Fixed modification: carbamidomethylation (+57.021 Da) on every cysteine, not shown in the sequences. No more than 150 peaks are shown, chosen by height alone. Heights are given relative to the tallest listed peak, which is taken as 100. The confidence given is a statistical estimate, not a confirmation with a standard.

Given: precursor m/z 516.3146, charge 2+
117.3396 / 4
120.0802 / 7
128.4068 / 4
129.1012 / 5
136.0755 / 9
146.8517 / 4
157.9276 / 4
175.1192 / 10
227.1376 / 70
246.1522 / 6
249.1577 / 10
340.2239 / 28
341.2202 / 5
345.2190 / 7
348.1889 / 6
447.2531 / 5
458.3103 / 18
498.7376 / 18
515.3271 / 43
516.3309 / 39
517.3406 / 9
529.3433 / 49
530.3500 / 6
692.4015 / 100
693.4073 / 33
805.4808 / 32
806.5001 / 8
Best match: (+42.01)-AILYALVAR (99%)
Modified residues: acetylation on the N-terminus; Precursor error: -2.8 ppm; Bond coverage: 7 of 8; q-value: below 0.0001; Protein match: Vesicle-associated membrane protein 711 (VAMP711, O49377); Taxon: Arabidopsis thaliana; Neutral mass: 1030.615 Da; Residues the ladder does not order: A1-I2
Peaks accounted for: 136.0755: Imm-Y, 175.1192: y1, 227.1376: b2, 246.1522: y2, 340.2239: b3, 345.2190: y3, 348.1889: int(LYA), 458.3103: y4, 529.3433: y5, 530.3500: y5 iso1, 692.4015: y6, 693.4073: y6 iso1, 805.4808: y7

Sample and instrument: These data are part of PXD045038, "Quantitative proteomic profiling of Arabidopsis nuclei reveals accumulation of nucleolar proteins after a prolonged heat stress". Sample: Arabidopsis thaliana. enzyme=trypsin. Tandem mass spectra were obtained on Q Exactive Plus.